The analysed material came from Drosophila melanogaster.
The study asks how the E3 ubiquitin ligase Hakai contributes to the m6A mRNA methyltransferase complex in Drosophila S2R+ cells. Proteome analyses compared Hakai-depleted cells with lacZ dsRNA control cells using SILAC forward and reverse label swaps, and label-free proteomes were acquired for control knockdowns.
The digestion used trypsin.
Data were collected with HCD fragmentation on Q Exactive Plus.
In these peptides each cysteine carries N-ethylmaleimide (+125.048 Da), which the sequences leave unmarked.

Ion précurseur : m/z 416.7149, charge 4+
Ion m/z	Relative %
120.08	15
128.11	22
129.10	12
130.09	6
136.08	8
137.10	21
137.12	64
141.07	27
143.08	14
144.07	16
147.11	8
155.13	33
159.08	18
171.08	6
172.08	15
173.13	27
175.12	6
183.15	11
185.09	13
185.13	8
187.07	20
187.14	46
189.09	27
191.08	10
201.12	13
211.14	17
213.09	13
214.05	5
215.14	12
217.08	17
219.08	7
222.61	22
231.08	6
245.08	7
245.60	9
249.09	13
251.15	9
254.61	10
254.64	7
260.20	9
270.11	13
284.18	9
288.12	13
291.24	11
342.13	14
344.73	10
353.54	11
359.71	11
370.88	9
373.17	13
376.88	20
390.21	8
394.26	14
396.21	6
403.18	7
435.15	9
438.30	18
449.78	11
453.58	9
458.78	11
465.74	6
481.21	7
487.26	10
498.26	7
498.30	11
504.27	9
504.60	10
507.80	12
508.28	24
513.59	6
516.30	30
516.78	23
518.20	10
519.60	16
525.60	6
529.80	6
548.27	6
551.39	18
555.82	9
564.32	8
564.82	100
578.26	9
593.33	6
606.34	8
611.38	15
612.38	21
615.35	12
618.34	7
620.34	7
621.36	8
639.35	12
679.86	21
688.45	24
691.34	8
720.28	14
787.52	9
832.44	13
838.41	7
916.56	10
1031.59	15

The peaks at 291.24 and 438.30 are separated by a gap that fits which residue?
Observed 147.06, residue mass 147.07, matched to phenylalanine (F).

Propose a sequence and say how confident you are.
ADTM[Oxidation]TPDEVHLFK[Label:13C(6)15N(2)]K[Label:13C(6)15N(2)]
Confidence: very high

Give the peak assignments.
{"155.13": "y1", "291.24": "y2", "438.30": "y3", "551.39": "y4", "688.45": "y5", "344.73": "y5^2", "787.52": "y6", "394.26": "y6^2", "916.56": "y7", "458.78": "y7^2", "1031.59": "y8", "516.30": "y8^2", "564.82": "y9^2", "376.88": "y9^3", "615.35": "y10^2", "187.07": "b2", "288.12": "b3", "435.15": "b4", "137.12": "y1-H2O", "211.14": "y3-NH3^2", "449.78": "y7-H2O^2", "555.82": "y9-H2O^2", "606.34": "y10-H2O^2", "679.86": "y11-H2O^2", "270.11": "b3-H2O", "159.08": "a2", "342.13": "int PDE", "481.21": "int DEVH", "578.26": "int PDEVH", "691.34": "int PDEVHL", "120.08": "Imm-F"}

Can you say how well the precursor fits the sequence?
The calculated m/z comes out at 416.7137, for an error of +2.8 ppm.

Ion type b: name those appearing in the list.
b2, b3 and b4.

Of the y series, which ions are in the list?
y1, y2, y3, y4, y5, y6, y7, y8, y9 and y10.